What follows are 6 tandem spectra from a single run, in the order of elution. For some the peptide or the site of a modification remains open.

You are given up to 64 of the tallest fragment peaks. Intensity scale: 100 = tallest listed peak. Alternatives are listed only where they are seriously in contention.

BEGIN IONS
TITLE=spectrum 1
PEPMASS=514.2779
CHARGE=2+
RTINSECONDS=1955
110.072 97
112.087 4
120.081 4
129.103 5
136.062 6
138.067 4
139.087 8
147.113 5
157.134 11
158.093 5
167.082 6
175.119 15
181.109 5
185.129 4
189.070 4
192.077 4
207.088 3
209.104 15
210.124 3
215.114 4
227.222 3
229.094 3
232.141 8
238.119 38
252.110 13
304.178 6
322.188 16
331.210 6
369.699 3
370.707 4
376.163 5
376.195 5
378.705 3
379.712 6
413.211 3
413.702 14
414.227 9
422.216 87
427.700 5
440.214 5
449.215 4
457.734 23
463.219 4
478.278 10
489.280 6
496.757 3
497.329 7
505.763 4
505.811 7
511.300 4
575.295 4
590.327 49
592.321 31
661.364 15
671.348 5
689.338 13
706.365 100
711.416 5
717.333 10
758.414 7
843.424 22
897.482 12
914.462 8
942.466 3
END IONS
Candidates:
  LAHNNFVGR [confident, 99%]
Chemical formula: C45H70N16O12; Mass error: +5.2 ppm; Intensity explained: 66%
Peak assignments:
mz,ion
110.07,Imm-H
112.09,Imm-R-NH3
120.08,Imm-F
157.13,a2
158.09,y1-NH3
175.12,y1
181.11,internal AH-CO
185.13,b2
209.10,internal AH
215.11,y2-NH3
229.09,internal NN
232.14,y2
252.11,internal HN
304.18,b3-H2O
322.19,b3
331.21,y3
376.16,internal NNF
413.70,y7-NH3++
422.22,y7++
457.73,y8++
478.28,y4
505.76,precursor-NH3++
575.30,y5-NH3
592.32,y5
689.34,y6-NH3
706.37,y6
843.42,y7
914.46,y8

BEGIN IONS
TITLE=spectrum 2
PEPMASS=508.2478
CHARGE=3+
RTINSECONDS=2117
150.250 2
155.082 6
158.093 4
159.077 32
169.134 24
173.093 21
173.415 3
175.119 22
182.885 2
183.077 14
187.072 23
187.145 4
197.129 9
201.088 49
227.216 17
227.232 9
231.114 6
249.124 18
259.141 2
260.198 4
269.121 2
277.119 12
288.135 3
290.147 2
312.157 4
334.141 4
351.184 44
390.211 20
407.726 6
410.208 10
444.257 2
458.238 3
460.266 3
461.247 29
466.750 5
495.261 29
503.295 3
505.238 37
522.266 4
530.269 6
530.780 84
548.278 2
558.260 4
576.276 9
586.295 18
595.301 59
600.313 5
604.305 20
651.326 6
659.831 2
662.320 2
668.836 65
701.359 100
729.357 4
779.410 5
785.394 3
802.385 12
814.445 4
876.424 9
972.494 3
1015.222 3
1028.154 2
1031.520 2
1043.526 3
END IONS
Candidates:
  GEFEAGISRN(deam)GQTR [confident, 98%]
Chemical formula: C62H99N21O24; Mass error: +2.9 ppm; Intensity explained: 59%
Peak assignments:
mz,ion
158.09,y1-NH3
159.08,a2
173.09,internal EA-CO
175.12,y1
183.08,internal EA-H2O
187.07,b2
201.09,internal EA
249.12,internal EF-CO
259.14,y2-NH3
277.12,internal EF
334.14,b3
410.21,y7++
458.24,y8-NH3++
461.25,y4
466.75,y8++
495.26,y9++
522.27,y10-NH3++
530.78,y10++
558.26,y5-H2O
576.28,y5
586.30,y11-H2O++
595.30,y11++
659.83,y12-H2O++
668.84,y12++
802.39,y7-NH3
972.49,y9-NH3
1043.53,y10-NH3

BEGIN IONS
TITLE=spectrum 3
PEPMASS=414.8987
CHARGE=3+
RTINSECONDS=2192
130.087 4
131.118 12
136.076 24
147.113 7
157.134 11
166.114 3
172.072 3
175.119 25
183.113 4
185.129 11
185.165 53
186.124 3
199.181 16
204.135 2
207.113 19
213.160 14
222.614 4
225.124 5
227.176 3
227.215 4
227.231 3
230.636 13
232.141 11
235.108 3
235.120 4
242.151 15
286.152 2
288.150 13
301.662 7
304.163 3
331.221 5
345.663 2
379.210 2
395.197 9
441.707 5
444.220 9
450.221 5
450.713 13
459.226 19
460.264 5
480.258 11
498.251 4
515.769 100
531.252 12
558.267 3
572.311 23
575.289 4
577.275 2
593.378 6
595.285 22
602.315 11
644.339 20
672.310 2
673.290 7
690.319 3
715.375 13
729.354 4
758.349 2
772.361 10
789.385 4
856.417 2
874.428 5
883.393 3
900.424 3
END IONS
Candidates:
  VILQVDDERR [confident, 99%]
Chemical formula: C52H91N17O18; Mass error: +1.2 ppm; Intensity explained: 57%
Peak assignments:
mz,ion
166.11,y2++
175.12,y1
185.17,a2
199.18,internal IL-CO
213.16,b2
227.18,internal IL
230.64,y3++
242.15,internal LQ
286.15,internal ER
288.15,y4++
331.22,y2
345.66,y5++
395.20,y6++
450.22,y7-H2O++
450.71,y7-NH3++
459.23,y7++
460.26,y3
515.77,y8++
558.27,y4-NH3
572.31,y9++
575.29,y4
672.31,y5-H2O
673.29,y5-NH3
690.32,y5
772.36,y6-NH3
789.39,y6
900.42,y7-NH3

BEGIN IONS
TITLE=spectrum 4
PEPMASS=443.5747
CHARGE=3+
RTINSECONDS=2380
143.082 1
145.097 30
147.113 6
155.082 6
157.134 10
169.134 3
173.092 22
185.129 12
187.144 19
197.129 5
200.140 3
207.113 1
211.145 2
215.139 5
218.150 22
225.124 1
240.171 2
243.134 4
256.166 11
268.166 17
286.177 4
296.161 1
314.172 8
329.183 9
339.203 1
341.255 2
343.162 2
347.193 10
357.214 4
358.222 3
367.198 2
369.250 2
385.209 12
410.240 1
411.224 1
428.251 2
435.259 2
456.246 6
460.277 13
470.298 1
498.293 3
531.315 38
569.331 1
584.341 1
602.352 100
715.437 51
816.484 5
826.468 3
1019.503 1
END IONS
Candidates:
  ELAALDAQLEQK [doubtful, 35%]
  PVLSEEEIERK [doubtful, 15%]
More than one sequence is compatible with the scan.
Peak assignments under the best match:
mz,ion
147.11,y1
215.14,a2
225.12,b2-H2O
243.13,b2
286.18,a3
296.16,b3-H2O
314.17,b3
357.21,a4
367.20,b4-H2O
385.21,b4
470.30,a5
498.29,b5

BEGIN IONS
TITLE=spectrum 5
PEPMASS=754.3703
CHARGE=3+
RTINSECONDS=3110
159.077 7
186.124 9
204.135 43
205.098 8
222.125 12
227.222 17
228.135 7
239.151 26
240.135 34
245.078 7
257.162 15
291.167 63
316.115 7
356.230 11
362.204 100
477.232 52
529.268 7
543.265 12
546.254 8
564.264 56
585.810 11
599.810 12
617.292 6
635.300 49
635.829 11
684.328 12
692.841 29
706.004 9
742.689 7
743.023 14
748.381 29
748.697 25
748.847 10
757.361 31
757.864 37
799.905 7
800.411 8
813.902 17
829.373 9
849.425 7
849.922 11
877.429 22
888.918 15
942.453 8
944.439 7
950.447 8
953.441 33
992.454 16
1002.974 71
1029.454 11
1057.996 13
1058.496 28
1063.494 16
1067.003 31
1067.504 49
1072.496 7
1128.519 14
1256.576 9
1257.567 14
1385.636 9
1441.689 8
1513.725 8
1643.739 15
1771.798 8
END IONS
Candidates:
  KQVEAERDELADELASN(deam)ASGK [confident, 99%]
Chemical formula: C92H153N27O39; Mass error: +3.2 ppm; Intensity explained: 82%
Peak assignments:
mz,ion
159.08,internal AS
186.12,y2-H2O
204.14,y2
228.14,internal QV
239.15,b2-H2O
240.14,b2-NH3
245.08,internal DE
257.16,b2
291.17,y3
316.12,internal ADE
356.23,b3
362.20,y4
477.23,y5
543.27,b9++
546.25,y6-H2O
564.26,y6
599.81,b10++
617.29,y7-H2O
635.30,y7
684.33,b12-NH3++
692.84,b12++
748.38,y8
748.70,precursor-NH3+++
748.85,b13-NH3++
757.36,b13++
757.86,b13++ 13C
813.90,b14++
849.43,b15++
849.92,b15++ 13C
877.43,y9
888.92,y17++
944.44,y18-H2O++
950.45,b17++
953.44,y18++
992.45,y10
1002.97,y19++
1058.00,b20++
1058.50,y20-NH3++
1063.49,y11
1067.00,y20++
1067.50,b9-H2O
1513.73,b13

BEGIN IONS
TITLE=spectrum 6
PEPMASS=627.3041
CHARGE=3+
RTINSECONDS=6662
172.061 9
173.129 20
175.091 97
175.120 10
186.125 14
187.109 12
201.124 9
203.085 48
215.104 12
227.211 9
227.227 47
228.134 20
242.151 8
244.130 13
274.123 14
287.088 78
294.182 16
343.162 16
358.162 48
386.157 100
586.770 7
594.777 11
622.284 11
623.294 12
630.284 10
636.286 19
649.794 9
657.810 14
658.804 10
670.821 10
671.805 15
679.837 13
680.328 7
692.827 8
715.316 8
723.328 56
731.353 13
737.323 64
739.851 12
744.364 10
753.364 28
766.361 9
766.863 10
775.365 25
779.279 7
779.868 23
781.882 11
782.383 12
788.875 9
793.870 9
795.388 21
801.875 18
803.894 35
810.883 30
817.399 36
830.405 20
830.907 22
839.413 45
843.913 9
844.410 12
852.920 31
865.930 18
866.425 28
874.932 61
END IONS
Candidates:
  MAATFIGNSTAIQELFK + a calcium ion in place of two protons (+37.947 Da) (site open) [fairly confident, 90%]
Peak assignments:
mz,ion
175.09,a2
203.09,b2
244.13,internal AAT
274.12,b3
294.18,y2
594.78,y10++
623.29,y11++
679.84,y12++
744.36,y13-H2O++
753.36,y13++
795.39,y14-NH3++
803.89,y14++
830.41,y15-H2O++
830.91,y15-NH3++
839.41,y15++
865.93,y16-H2O++
866.43,y16-NH3++
874.93,y16++

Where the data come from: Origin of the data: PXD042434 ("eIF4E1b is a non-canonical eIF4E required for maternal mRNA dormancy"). Sample species: Danio rerio. Anti-GFP agarose immunoprecipitation from oocyte or embryo lysates, on-bead tryptic digestion; nanoLC (PepMap C18, 120 min gradient) on Orbitrap Exploris 480 or Orbitrap Eclipse with FAIMS, data-dependent acquisition. Proteolytic enzyme: trypsin. Fragmentation was done with HCD.